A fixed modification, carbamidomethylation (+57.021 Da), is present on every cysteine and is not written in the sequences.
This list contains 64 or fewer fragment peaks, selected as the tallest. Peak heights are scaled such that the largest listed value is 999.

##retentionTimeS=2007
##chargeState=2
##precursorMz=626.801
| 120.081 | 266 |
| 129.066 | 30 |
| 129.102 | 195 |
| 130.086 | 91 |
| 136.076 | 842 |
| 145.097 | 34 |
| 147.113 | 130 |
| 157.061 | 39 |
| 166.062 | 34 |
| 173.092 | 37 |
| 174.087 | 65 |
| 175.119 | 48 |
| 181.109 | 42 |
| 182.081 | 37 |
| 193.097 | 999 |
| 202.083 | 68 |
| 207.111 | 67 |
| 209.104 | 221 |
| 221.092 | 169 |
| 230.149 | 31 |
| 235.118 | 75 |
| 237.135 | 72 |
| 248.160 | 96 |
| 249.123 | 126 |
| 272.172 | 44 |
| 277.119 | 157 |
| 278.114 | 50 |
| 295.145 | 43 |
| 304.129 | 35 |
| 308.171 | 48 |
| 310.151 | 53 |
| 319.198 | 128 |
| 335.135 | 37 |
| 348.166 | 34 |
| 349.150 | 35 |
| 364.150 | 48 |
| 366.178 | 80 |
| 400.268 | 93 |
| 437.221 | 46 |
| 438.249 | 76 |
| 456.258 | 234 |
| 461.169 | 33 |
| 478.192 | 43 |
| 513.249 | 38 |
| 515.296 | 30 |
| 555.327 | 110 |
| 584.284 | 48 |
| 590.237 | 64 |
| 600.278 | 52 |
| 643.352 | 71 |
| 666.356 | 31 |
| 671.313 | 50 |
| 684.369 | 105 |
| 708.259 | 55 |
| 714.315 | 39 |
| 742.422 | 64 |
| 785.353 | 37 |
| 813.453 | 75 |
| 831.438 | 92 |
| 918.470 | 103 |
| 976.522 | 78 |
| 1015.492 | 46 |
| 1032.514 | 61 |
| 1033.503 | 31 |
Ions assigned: Imm-F (120.081), y1-H2O (129.102), y1-NH3 (130.086), Imm-Y (136.076), int(AT-CO) (145.097), y1 (147.113), int(AT) (173.092), int(NS-CO) (174.087), int(HA-CO) (181.109), a2 (193.097), int(NS) (202.083), int(HA) (209.104), b2 (221.092), y2-H2O (230.149), int(VH) (237.135), y2 (248.160), int(FE-CO) (249.123), int(FE) (277.119), int(YN) (278.114), int(VHA) (308.171), int(HAT) (310.151), y3 (319.198), b3 (335.135), int(EVH-H2O) (348.166), int(NSF) (349.150), int(SFE) (364.150), int(EVH) (366.178), y4-H2O (438.249), y4 (456.258), int(NSFE) (478.192), int(FEVH) (513.249), y5 (555.327), y6-H2O (666.356), y6 (684.369), y7 (831.438), y8 (918.470), y9-NH3 (1015.492), y9 (1032.514)
First choice: GYNSFEVHATK (prob. 0.99)
PTMs: none
Calculated monoisotopic mass: 1251.5884 Da
Explained intensity: 79%
Bond coverage: 9 of 10
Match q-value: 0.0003
Organism: Treponema denticola
Observed mass: 1251.587 Da

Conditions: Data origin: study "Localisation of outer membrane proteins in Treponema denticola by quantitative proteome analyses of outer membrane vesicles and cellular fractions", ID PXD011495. The origin of the sample is Treponema denticola ATCC 35405. Label-free proteomics of Treponema denticola outer membrane vesicles and cellular fractions to localise outer membrane proteins and lipoproteins. Whole cell samples are compared with other fractions across replicates. The sample: strain: ATCC 35405. The protease here was trypsin. Instrument: Q Exactive, HCD.